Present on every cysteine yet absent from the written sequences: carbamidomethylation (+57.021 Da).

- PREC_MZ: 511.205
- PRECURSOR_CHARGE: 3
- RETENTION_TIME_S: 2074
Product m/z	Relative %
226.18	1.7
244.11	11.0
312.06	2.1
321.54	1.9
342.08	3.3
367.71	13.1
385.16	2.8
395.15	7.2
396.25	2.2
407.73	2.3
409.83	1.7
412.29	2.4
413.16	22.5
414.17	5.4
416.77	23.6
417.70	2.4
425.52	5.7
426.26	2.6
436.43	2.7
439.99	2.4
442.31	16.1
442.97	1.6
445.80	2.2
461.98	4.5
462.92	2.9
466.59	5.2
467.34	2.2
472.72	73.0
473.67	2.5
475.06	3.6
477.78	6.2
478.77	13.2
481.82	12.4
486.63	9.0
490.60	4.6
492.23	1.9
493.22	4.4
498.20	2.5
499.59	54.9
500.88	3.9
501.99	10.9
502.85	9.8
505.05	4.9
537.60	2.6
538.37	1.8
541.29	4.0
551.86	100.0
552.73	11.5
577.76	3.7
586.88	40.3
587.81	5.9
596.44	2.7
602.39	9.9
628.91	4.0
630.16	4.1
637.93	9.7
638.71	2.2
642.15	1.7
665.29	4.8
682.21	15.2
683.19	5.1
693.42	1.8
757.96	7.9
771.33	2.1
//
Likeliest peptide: QEATPRS(ph)PCT(ph)PK [probable]
Modifications: phosphorylation on S7 and phosphorylation on T10 | Intensity explained: 34% | Backbone bonds with an ion: 5 of 11 | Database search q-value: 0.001 | From protein: Microtubule-associated protein 1A (Map1a, Q9QYR6) | Location: 1153-1164 | Species: Mus musculus | Measured neutral mass: 1530.593 Da
Ion assignments:
* 244.11 = y2
* 413.16 = b4-NH3
* 414.17 = b4-NH3 iso1
* 416.77 = b7-H2O++ or y6-NH3++
* 478.77 = prec-H3PO4+++
* 551.86 = y8++
* 602.39 = y9++
* 637.93 = y10++
* 682.21 = y5

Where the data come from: Sample organism: Mus musculus. Hippocampus lysed in 2% SDS with protease/phosphatase inhibitors, FASP digestion with LysC/trypsin, C18 desalting, TiO2 phosphopeptide enrichment; 300 ng injected, randomized; NanoAcquity UPLC with Orbitrap Elite LC-MS/MS. Experimental condition: material: hippocampus; time: 9 months of age; extract: TiO2-enriched phosphopeptides. Peptides were generated by digestion with trypsin. Acquisition details: instrument LTQ Orbitrap Elite, fragmentation CID. Expect fragment mass errors of up to 0.5 m/z.